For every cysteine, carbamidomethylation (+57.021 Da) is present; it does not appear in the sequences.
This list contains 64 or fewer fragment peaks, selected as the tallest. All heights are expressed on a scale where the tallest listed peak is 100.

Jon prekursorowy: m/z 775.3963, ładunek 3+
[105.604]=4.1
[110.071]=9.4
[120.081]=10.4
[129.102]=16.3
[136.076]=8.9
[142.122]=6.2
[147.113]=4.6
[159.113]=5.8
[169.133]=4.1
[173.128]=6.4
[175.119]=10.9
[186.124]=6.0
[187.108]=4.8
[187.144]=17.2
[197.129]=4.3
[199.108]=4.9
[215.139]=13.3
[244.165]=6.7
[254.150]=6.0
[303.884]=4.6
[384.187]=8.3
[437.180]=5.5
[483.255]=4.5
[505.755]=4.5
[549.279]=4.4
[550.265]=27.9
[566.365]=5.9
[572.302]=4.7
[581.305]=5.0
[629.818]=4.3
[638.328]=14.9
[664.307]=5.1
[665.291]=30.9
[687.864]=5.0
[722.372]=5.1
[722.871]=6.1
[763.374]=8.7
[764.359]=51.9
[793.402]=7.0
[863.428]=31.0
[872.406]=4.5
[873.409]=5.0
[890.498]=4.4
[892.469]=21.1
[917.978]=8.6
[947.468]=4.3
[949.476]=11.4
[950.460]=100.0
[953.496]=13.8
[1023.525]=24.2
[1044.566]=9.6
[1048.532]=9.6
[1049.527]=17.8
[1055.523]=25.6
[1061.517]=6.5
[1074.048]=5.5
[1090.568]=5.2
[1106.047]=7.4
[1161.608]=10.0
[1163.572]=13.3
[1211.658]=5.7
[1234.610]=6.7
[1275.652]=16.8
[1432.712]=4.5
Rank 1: unidentified

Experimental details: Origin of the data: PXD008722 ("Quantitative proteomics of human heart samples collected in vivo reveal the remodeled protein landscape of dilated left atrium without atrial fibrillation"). Source organism: Homo sapiens. Experimental condition: material: right atrium biopsy; clinical group: mitral valve regurgitation; fraction: 5. Proteolytic enzyme: trypsin. Instrument: Q Exactive; fragmentation: HCD.